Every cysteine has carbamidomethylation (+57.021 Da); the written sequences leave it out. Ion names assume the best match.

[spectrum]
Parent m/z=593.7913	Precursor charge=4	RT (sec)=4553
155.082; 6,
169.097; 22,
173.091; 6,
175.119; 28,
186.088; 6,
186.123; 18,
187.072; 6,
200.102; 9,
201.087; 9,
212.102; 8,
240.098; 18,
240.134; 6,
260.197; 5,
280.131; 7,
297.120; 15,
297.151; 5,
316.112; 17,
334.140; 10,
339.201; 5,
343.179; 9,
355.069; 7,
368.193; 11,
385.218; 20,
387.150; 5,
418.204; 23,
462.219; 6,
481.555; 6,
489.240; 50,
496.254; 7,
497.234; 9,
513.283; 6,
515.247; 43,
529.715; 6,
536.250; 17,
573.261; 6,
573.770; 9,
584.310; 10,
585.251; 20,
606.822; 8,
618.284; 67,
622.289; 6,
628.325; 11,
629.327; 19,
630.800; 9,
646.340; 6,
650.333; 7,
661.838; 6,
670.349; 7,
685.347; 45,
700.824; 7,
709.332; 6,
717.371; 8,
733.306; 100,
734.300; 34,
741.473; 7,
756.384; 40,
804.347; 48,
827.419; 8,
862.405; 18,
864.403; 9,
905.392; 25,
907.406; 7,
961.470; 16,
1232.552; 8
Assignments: no ion series assigned
Peptide: no confident match
Measured neutral mass: 2371.136 Da

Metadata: Material from Pseudomonas aeruginosa PAO1 was analysed. Sample details: material: cells; medium: M9 minimal medium; time: 16 h (mid-log phase). Proteins were subjected to digestion with trypsin. Instrument | Q Exactive.